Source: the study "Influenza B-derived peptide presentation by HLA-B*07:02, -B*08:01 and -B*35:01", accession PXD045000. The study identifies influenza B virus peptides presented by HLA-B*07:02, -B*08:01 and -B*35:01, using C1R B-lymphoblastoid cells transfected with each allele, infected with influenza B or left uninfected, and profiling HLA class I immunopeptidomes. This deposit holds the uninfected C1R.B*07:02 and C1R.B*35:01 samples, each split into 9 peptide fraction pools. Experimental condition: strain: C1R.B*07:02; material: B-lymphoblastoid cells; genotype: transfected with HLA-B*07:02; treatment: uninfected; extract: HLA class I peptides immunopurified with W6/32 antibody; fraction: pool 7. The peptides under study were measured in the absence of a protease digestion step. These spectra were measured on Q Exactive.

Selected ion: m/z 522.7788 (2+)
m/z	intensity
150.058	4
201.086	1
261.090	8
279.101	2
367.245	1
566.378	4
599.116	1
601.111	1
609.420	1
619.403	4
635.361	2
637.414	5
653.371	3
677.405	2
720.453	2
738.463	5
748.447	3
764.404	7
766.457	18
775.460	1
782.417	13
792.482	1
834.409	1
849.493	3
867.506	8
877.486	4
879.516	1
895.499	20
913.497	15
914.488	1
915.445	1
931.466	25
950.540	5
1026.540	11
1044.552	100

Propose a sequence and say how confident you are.
IPRAKAEEM
Chance of being right: 0.99

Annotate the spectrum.
1044.552 [parent], 931.466 [y_8], 895.499 [b_8], 766.457 [b_7], 261.090 [y_2-H2O], 867.506 [a_8], 637.414 [b_6], 738.463 [a_7], 566.378 [b_5], 619.403 [b_6-H2O], 150.058 [y_1], 877.486 [b_8-H2O], 653.371 [int. PRAKAE], 748.447 [b_7-H2O], 279.101 [y_2], 609.420 [a_6], 834.409 [y_7], 367.245 [b_3]

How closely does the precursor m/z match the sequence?
Theoretical m/z = 522.7790, thus error = -0.3 ppm.